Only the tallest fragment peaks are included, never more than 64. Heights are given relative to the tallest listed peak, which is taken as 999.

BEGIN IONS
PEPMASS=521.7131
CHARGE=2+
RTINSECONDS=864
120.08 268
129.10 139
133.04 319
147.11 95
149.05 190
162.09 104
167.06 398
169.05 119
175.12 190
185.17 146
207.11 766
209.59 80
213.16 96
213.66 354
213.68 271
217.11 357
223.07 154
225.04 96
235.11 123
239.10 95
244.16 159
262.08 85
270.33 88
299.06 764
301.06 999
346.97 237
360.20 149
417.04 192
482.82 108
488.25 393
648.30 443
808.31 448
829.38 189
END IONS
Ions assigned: y1 +R 175.12, y4 +GGA 360.20, y6 +GA 488.25, y7 +C(cam) 648.30, y8 +C(cam) 808.31, b2 +SF 235.11, a2 207.11, Imm-F 120.08, Imm-C(cam) 133.04
Rank 1: SFC(cam)C(cam)GAGGAR [very strong, 99%]
Mods: carbamidomethylation on C3 and carbamidomethylation on C4 | Molecular formula: C40H63N15O14S2 | Calculated mass: 1041.4120 Da | Precursor error: -0.4 ppm | Explained intensity: 36% | Bonds covered: 5 of 9 | Precursor neutral mass: 1041.412 Da

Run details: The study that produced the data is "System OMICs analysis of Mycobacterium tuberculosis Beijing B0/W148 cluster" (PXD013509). Species sampled: Mycobacterium tuberculosis. Protease used: trypsin. The peptides were measured on Q Exactive.